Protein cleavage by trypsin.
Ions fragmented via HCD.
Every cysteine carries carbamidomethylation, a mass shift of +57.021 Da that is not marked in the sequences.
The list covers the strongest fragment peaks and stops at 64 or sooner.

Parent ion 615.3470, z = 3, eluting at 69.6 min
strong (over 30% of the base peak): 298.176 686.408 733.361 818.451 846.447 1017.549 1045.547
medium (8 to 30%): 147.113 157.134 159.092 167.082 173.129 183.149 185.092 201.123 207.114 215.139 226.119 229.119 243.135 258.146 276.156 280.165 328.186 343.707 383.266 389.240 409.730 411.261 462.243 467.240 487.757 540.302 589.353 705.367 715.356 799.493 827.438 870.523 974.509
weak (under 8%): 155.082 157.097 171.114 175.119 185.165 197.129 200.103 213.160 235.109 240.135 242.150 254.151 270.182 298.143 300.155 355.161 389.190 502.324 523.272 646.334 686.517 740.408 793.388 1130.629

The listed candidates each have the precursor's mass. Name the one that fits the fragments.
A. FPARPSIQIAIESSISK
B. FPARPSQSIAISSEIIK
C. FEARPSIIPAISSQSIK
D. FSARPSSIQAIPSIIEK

Candidate D. b and y ions matched to peaks: 1 for A, 3 for B, 1 for C and 18 for D.

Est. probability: 99%
Marked peaks:
mz,ion
686.408,y6
733.361,b7
846.447,b8
298.176,IPS internal
1045.547,b10
1017.549,a10
818.451,a8
280.165,IPS-H2O internal
173.129,SI-CO internal
389.240,y3
147.113,y1
185.092,PS internal
201.123,SI internal
715.356,b7-H2O
343.707,y6 2+
974.509,b9
705.367,a7
167.082,PS-H2O internal
258.146,y2-H2O
207.114,a2
799.493,y7
870.523,y8
487.757,b9 2+
540.302,PSIIE internal
411.261,IPSI internal
215.139,IE-CO internal
276.156,y2
589.353,y5
243.135,IE internal
462.243,b4
200.103,QA internal
523.272,b10 2+
242.150,IQ internal
157.097,PS-CO internal
235.109,b2
502.324,y4
646.334,b6